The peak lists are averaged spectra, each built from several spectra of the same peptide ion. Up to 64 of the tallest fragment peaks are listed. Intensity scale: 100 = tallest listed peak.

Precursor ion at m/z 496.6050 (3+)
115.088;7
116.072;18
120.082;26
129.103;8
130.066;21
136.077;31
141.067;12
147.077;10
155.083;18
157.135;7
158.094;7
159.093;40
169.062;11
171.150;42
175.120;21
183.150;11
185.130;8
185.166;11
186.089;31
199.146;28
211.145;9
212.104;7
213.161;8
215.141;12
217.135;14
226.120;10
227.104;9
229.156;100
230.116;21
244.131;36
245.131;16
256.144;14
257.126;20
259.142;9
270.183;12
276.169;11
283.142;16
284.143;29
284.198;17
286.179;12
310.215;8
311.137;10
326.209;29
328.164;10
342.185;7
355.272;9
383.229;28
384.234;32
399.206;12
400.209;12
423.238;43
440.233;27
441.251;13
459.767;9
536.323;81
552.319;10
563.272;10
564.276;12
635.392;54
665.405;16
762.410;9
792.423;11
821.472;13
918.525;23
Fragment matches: y1 = 175.12, y2 = 276.17, y3 = 423.24, y4 = 536.32, y5 = 635.39, y6 = 821.47, y7 = 918.53, y7 2+ = 459.77, b2 = 186.09, b3 = 257.13, b4 = 328.16, b5 = 441.25, y2-NH3 = 259.14, b2-NH3 = 169.06, b4-NH3 = 311.14, a2 = 158.09, imm F = 120.08, imm W = 159.09
Likeliest peptide: ANAALEPWVLFTR
Estimated confidence: high
Modifications: none | Elemental formula: C70H106N18O18 | Monoisotopic mass: 1486.7932 Da | Matched intensity: 35%

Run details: Sample from Escherichia coli. These are HCD spectra.